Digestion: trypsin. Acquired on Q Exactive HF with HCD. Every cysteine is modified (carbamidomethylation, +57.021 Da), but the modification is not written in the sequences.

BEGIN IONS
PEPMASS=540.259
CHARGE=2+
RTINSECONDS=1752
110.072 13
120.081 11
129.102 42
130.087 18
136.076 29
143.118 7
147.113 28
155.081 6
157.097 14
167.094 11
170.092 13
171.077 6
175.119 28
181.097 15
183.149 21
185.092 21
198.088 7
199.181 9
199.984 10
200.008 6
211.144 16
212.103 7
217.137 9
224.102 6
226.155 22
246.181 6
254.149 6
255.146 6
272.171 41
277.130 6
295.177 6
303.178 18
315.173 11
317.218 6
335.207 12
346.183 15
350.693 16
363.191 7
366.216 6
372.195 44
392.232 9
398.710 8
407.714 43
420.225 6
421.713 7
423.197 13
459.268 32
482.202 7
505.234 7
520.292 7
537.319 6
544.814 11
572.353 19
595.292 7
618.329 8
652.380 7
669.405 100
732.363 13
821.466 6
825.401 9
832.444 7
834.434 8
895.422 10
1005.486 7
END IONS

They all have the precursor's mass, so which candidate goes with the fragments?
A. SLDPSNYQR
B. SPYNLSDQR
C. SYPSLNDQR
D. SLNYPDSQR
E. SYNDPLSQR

B, which is SPYNLSDQR. Ion types: b and y; matched: 2 for A, 7 for B, 3 for C, 3 for D and 2 for E.

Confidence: confident
Identified fragments:
136.076: imm Y
157.097: a2
175.119: y1
185.092: b2
303.178: y2
505.234: y4
618.329: y5
732.363: y6
895.422: y7